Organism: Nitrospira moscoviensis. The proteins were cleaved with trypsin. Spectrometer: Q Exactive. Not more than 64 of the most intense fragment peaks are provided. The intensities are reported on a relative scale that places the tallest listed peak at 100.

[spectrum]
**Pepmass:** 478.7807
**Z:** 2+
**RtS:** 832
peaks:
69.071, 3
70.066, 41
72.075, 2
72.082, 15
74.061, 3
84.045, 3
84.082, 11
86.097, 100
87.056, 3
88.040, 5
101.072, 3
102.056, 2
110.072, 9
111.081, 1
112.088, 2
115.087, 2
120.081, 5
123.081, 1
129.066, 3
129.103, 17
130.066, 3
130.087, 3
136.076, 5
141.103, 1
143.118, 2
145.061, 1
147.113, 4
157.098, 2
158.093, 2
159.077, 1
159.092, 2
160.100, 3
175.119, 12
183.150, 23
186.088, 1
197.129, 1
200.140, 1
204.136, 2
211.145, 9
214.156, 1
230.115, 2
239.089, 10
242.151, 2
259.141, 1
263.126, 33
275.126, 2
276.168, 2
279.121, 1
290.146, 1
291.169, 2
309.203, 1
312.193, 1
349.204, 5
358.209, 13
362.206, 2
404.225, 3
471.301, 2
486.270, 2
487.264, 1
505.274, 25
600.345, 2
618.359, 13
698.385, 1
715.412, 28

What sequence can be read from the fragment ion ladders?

Converting the precursor at m/z 478.7807 (2+) to neutral mass gives 955.547 Da.

The y series goes from the C-terminus, and its starting value is water plus a proton (19.018):
y1 175.119: +156.101 = R
y2 276.168: +101.049 = T
y3 404.225: +128.057 = Q
y4 505.274: +101.049 = T
y5 618.359: +113.085 = L/I
y6 715.412: +97.053 = P
Going from the last y ion to the whole peptide (MH+): 241.14 = a gap, perhaps L/I + Q

Reading from the N-terminal end, the b series starts at a proton (1.007):
b? 129.066: +128.059 = a gap, perhaps Q, or A + G
b? 242.151: +113.085 = L/I

The steps fix [gap 128.059]LPLTQTR, where a mass stands for residues that they leave open. Mass does not tell L from I, so L stands for either.

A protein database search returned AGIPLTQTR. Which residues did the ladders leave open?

AG accounts for the 128.059 gap (calc. 128.059).
Calculated mass 955.545 Da; observed 955.547 Da.

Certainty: 99%
Assignments: 70.066 -> imm P, 74.061 -> imm T, 84.045 -> imm Q-NH3, 86.097 -> imm L/I, 101.072 -> a2, 112.088 -> imm R-NH3, 129.066 -> b2, 158.093 -> y1-NH3, 175.119 -> y1, 183.150 -> int. IP-CO, 211.145 -> int. IP, 214.156 -> a3, 230.115 -> int. TQ, 242.151 -> b3, 259.141 -> y2-NH3, 276.168 -> y2, 312.193 -> int. PLT, 349.204 -> y6-H2O++, 358.209 -> y6++, 404.225 -> y3, 487.264 -> y4-H2O, 505.274 -> y4, 600.345 -> y5-H2O, 618.359 -> y5, 698.385 -> y6-NH3, 715.412 -> y6